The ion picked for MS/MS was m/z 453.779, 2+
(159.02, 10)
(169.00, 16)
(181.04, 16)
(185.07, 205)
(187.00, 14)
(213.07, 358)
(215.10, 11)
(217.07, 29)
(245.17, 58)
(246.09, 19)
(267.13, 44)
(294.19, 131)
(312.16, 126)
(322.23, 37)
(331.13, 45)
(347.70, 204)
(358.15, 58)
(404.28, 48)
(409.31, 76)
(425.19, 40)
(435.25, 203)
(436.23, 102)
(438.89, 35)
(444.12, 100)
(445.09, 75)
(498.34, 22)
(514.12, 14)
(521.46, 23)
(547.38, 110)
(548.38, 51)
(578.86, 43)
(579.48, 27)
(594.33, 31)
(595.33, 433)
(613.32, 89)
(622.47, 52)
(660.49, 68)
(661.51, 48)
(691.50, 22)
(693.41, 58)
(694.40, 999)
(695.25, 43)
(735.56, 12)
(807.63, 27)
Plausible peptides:
1. VLVWDLR[Label:13C(6)] | 0.99
Modifications: a heavy SILAC label on R7; Formula: C37[13C]6H69N11O10; Monoisotopic mass: 905.5430 Da; Explained intensity: 65%; From protein: Mitotic checkpoint protein BUB3 (BUB3, O43684); Location: 159-165; Precursor neutral mass: 905.543 Da; Residues whose order the peaks leave open: none
What each peak is:
181.04: y1+
185.07: a2+
213.07: b2+
294.19: y2+ or b3-H2O+
312.16: b3+
347.70: y5++
404.28: y6++
409.31: y3+
498.34: b4+
595.33: y4+
613.32: b5+
694.40: y5+
695.25: y5+ iso1

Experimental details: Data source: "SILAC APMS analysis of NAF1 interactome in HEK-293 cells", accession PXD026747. Organism of origin: Homo sapiens. Sample conditions: strain: Flp-In T-REx 293; material: cells; time: 3 h induction. For digestion, trypsin was used. Run on LTQ Orbitrap Elite. Fragment masses are of low resolution, good to about 0.5 m/z.